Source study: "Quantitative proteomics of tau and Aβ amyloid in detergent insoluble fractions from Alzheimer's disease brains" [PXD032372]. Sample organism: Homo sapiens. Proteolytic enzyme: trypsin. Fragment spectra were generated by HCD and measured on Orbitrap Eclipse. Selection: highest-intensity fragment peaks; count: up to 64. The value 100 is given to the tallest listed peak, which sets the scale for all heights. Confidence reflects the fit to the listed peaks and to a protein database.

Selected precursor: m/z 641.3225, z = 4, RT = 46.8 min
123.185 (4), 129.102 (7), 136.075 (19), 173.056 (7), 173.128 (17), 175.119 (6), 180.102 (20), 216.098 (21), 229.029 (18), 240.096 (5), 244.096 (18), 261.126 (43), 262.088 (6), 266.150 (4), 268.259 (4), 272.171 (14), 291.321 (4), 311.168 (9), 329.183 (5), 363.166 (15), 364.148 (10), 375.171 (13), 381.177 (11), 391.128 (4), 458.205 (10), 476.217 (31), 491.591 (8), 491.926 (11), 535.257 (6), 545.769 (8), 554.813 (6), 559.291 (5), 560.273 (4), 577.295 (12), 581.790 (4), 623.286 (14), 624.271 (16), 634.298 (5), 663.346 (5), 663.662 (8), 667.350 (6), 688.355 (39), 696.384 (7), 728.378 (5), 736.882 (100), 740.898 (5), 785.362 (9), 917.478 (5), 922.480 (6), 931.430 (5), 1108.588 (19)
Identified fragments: 136.075 imm Y; 173.056 b2; 175.119 y1; 216.098 a3; 244.096 b3; 272.171 y2; 329.183 y5++; 491.591 y12+++; 491.926 y12+++ isotope; 581.790 y9-NH3++; 667.350 b7-H2O; 688.355 y11++; 728.378 y12-NH3++; 736.882 y12++; 922.480 y7
Plausible peptides: {"GDALSLQQNYPPVQEHQQKEPR": 0.90}
PTMs: none; Chemical formula: C110H172N34O37; Monoisotopic mass: 2561.2623 Da; Error: -0.5 ppm; Matched intensity: 42%; Backbone bonds with an ion: 8 of 21; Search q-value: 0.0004; Protein's organism: Homo sapiens; Residues whose order the peaks leave open: G1-D2, L4-Y10, P12-E15, H16-Q17, Q18-E20